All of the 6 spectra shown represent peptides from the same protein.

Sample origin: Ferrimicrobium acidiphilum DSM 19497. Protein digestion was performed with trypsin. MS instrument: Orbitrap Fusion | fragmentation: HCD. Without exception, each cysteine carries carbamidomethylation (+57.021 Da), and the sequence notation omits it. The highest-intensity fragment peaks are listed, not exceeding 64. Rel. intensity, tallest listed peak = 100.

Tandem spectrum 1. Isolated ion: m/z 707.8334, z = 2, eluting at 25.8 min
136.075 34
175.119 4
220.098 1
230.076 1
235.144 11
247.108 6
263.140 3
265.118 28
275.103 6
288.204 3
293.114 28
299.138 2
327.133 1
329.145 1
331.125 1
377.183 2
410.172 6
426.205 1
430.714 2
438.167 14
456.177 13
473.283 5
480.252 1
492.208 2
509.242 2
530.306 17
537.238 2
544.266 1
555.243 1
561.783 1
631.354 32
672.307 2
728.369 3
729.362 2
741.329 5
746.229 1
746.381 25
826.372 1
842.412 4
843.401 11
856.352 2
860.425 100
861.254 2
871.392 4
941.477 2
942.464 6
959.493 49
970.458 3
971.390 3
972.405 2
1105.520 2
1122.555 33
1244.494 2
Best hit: EYYVNDTGGQIR
Match confidence: very high
Alternative assignments: none close
Annotated peaks:
136.075 34 imm. Y
175.119 4 y1
220.098 1 unassigned
230.076 1 internal ND
235.144 11 internal YV-28
247.108 6 unassigned
263.140 3 internal YV
265.118 28 a2
275.103 6 b2-18
288.204 3 y2
293.114 28 b2
299.138 2 internal YY-28
327.133 1 internal YY
329.145 1 internal VND
331.125 1 internal NDT
377.183 2 internal YVN
410.172 6 unassigned
426.205 1 internal YYV
430.714 2 y8(2+)
438.167 14 b3-18
456.177 13 b3
473.283 5 y4
480.252 1 y9(2+)
492.208 2 internal YVND
509.242 2 unassigned
530.306 17 y5
537.238 2 b4-18
544.266 1 unassigned
555.243 1 b4
561.783 1 y10(2+)
631.354 32 y6
672.307 2 unassigned
728.369 3 y7-18
729.362 2 unassigned
741.329 5 unassigned
746.229 1 unassigned
746.381 25 y7
826.372 1 unassigned
842.412 4 y8-18
843.401 11 y8-17
856.352 2 unassigned
860.425 100 y8
861.254 2 unassigned
871.392 4 unassigned
941.477 2 y9-18
942.464 6 y9-17
959.493 49 y9
970.458 3 unassigned
971.390 3 unassigned
972.405 2 unassigned
1105.520 2 y10-17
1122.555 33 y10
1244.494 2 unassigned

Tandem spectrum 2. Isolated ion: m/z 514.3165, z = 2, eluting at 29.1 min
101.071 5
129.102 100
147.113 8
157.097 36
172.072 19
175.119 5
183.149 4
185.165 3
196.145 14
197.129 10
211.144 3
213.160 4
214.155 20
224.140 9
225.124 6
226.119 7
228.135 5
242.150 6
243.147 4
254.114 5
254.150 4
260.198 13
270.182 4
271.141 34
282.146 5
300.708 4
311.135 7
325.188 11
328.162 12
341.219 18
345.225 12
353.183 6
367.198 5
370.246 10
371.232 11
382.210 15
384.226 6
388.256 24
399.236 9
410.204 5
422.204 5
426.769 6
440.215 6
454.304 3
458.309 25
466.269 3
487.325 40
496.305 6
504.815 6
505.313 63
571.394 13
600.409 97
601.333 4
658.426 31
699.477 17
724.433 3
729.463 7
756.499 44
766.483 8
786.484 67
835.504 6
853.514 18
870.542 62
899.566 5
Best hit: QLGASIIAVR
Match confidence: very high
Alternative assignments: none close
Annotated peaks:
101.071 5 a1
129.102 100 unassigned
147.113 8 unassigned
157.097 36 unassigned
172.072 19 unassigned
175.119 5 y1
183.149 4 unassigned
185.165 3 unassigned
196.145 14 unassigned
197.129 10 unassigned
211.144 3 unassigned
213.160 4 unassigned
214.155 20 a2
224.140 9 b2-18
225.124 6 b2-17
226.119 7 unassigned
228.135 5 unassigned
242.150 6 b2
243.147 4 unassigned
254.114 5 unassigned
254.150 4 unassigned
260.198 13 unassigned
270.182 4 unassigned
271.141 34 unassigned
282.146 5 b3-17
300.708 4 unassigned
311.135 7 unassigned
325.188 11 unassigned
328.162 12 unassigned
341.219 18 unassigned
345.225 12 y3
353.183 6 b4-17
367.198 5 unassigned
370.246 10 unassigned
371.232 11 unassigned
382.210 15 unassigned
384.226 6 unassigned
388.256 24 unassigned
399.236 9 unassigned
410.204 5 unassigned
422.204 5 unassigned
426.769 6 unassigned
440.215 6 b5-17
454.304 3 unassigned
458.309 25 y4
466.269 3 unassigned
487.325 40 unassigned
496.305 6 unassigned
504.815 6 unassigned
505.313 63 p-18(2+)
571.394 13 y5
600.409 97 unassigned
601.333 4 unassigned
658.426 31 y6
699.477 17 unassigned
724.433 3 unassigned
729.463 7 y7
756.499 44 unassigned
766.483 8 unassigned
786.484 67 y8
835.504 6 b9-18
853.514 18 b9
870.542 62 unassigned
899.566 5 y9
Probable co-eluting peptide: GVNGVLVQLK, charge 2, m/z 513.82; its peaks: y1 147.113, b2 157.097, y2 260.198, b3 271.141, b4 328.162, y3 388.256, y4 487.325, y5 600.409, y6 699.477, y7 756.499, y8 870.542

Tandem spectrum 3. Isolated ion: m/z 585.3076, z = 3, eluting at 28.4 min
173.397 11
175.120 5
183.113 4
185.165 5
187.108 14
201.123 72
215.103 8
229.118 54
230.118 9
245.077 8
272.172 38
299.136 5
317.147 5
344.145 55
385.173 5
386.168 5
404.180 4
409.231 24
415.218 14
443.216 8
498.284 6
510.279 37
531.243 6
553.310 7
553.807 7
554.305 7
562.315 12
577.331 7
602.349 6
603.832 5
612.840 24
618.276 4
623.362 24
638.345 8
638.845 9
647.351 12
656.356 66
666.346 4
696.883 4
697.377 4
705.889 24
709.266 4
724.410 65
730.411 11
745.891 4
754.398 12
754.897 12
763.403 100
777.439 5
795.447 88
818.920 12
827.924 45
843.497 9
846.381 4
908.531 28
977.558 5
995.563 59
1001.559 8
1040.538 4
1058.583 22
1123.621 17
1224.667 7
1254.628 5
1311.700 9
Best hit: VEDVSTQSLATLTHPR
Match confidence: very high
Alternative assignments: none close
Annotated peaks:
173.397 11 unassigned
175.120 5 y1
183.113 4 unassigned
185.165 5 unassigned
187.108 14 internal VS
201.123 72 a2
215.103 8 internal DV
229.118 54 b2
230.118 9 unassigned
245.077 8 internal ED
272.172 38 y2
299.136 5 internal STQ-18
317.147 5 internal STQ
344.145 55 b3
385.173 5 unassigned
386.168 5 unassigned
404.180 4 internal STQS
409.231 24 y3
415.218 14 a4
443.216 8 b4
498.284 6 y9(2+)
510.279 37 y4
531.243 6 unassigned
553.310 7 y10-18(2+)
553.807 7 y10-17(2+)
554.305 7 y10-17(2+) iso1
562.315 12 y10(2+)
577.331 7 unassigned
602.349 6 unassigned
603.832 5 y11-18(2+)
612.840 24 y11(2+)
618.276 4 unassigned
623.362 24 y5
638.345 8 unassigned
638.845 9 unassigned
647.351 12 y12-18(2+)
656.356 66 y12(2+)
666.346 4 unassigned
696.883 4 y13-18(2+)
697.377 4 y13-17(2+)
705.889 24 y13(2+)
709.266 4 unassigned
724.410 65 y6
730.411 11 unassigned
745.891 4 unassigned
754.398 12 y14-18(2+)
754.897 12 y14-18(2+) iso1
763.403 100 y14(2+)
777.439 5 y7-18
795.447 88 y7
818.920 12 y15-18(2+)
827.924 45 y15(2+)
843.497 9 unassigned
846.381 4 b8
908.531 28 y8
977.558 5 y9-18
995.563 59 y9
1001.559 8 unassigned
1040.538 4 unassigned
1058.583 22 unassigned
1123.621 17 y10
1224.667 7 y11
1254.628 5 unassigned
1311.700 9 y12

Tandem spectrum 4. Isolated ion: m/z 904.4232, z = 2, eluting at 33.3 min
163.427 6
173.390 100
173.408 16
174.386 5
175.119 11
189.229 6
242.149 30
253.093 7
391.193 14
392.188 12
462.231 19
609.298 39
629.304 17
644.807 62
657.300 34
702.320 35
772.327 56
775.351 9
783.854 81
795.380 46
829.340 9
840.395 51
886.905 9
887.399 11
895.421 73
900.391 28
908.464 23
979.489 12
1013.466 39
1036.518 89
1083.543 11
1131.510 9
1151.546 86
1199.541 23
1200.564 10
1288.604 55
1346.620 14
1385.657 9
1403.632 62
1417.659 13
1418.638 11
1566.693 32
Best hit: GAIYDHDGALWFASER
Match confidence: very high
Alternative assignments: none close
Annotated peaks:
163.427 6 unassigned
173.390 100 unassigned
173.408 16 unassigned
174.386 5 unassigned
175.119 11 y1
189.229 6 unassigned
242.149 30 b3
253.093 7 internal DH
391.193 14 y3
392.188 12 unassigned
462.231 19 y4
609.298 39 y5
629.304 17 a6
644.807 62 y11(2+)
657.300 34 b6
702.320 35 y12(2+)
772.327 56 b7
775.351 9 unassigned
783.854 81 y13(2+)
795.380 46 y6
829.340 9 b8
840.395 51 y14(2+)
886.905 9 unassigned
887.399 11 unassigned
895.421 73 p-18(2+)
900.391 28 b9
908.464 23 y7
979.489 12 y8
1013.466 39 b10
1036.518 89 y9
1083.543 11 unassigned
1131.510 9 unassigned
1151.546 86 y10
1199.541 23 b11
1200.564 10 unassigned
1288.604 55 y11
1346.620 14 b12
1385.657 9 unassigned
1403.632 62 y12
1417.659 13 b13
1418.638 11 unassigned
1566.693 32 y13

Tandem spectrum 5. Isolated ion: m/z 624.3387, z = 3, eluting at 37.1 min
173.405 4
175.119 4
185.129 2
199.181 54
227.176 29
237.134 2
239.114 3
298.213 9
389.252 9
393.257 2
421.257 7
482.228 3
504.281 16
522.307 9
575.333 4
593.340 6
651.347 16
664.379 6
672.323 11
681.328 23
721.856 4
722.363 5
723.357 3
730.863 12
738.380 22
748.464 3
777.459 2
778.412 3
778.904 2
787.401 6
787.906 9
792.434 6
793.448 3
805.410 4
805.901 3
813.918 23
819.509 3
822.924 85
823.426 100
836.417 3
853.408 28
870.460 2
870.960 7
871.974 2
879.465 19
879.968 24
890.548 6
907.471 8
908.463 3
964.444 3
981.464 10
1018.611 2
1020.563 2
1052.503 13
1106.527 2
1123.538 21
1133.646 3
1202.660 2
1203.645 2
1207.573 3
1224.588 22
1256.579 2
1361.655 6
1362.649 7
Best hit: LLALVHTAAQDSFDTLR
Match confidence: very high
Alternative assignments: none close
Annotated peaks:
173.405 4 unassigned
175.119 4 y1
185.129 2 internal LA
199.181 54 a2
227.176 29 b2
237.134 2 internal VH
239.114 3 internal HT
298.213 9 b3
389.252 9 y3
393.257 2 unassigned
421.257 7 internal ALVH
482.228 3 y8-18(2+)
504.281 16 y4
522.307 9 unassigned
575.333 4 unassigned
593.340 6 unassigned
651.347 16 y5
664.379 6 unassigned
672.323 11 y12-18(2+)
681.328 23 y12(2+)
721.856 4 y13-18(2+)
722.363 5 y13-18(2+) iso1
723.357 3 unassigned
730.863 12 y13(2+)
738.380 22 y6
748.464 3 unassigned
777.459 2 unassigned
778.412 3 unassigned
778.904 2 unassigned
787.401 6 y14(2+)
787.906 9 y14(2+) iso1
792.434 6 unassigned
793.448 3 unassigned
805.410 4 unassigned
805.901 3 unassigned
813.918 23 y15-18(2+)
819.509 3 b8
822.924 85 y15(2+)
823.426 100 y15(2+) iso1
836.417 3 unassigned
853.408 28 y7
870.460 2 y16-18(2+)
870.960 7 y16-17(2+)
871.974 2 unassigned
879.465 19 y16(2+)
879.968 24 y16(2+) iso1
890.548 6 b9
907.471 8 unassigned
908.463 3 unassigned
964.444 3 y8-17
981.464 10 y8
1018.611 2 b10
1020.563 2 unassigned
1052.503 13 y9
1106.527 2 unassigned
1123.538 21 y10
1133.646 3 unassigned
1202.660 2 b12-18
1203.645 2 b12-17
1207.573 3 y11-17
1224.588 22 y11
1256.579 2 unassigned
1361.655 6 y12
1362.649 7 y12 iso1

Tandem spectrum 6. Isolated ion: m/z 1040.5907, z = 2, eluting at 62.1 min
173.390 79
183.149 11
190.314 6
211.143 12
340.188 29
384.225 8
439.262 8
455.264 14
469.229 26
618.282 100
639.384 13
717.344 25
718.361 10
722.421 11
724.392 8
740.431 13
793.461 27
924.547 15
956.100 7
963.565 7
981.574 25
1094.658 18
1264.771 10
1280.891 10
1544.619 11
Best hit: AAQLAIATALGLLGVVPLEEM
Match confidence: very high
Alternative assignments: none close
Annotated peaks:
173.390 79 unassigned
183.149 11 internal PL-28
190.314 6 unassigned
211.143 12 internal PL
340.188 29 internal PLE
384.225 8 b4
439.262 8 unassigned
455.264 14 b5
469.229 26 internal PLEE
618.282 100 y5
639.384 13 b7
717.344 25 y6
718.361 10 unassigned
722.421 11 b8-18
724.392 8 unassigned
740.431 13 b8
793.461 27 b9-18
924.547 15 b10
956.100 7 unassigned
963.565 7 b11-18
981.574 25 b11
1094.658 18 b12
1264.771 10 b14
1280.891 10 unassigned
1544.619 11 unassigned

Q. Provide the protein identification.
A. Arginine--tRNA ligase (argS, A0A0D8FYN6).

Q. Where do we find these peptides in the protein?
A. LLALVHTAAQDSFDTLR (7-23), EYYVNDTGGQIR (164-175), QLGASIIAVR (176-185), GAIYDHDGALWFASER (265-280), VEDVSTQSLATLTHPR (441-456), AAQLAIATALGLLGVVPLEEM (520-540).

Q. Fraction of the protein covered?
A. Covered residues: 92/540 (17%).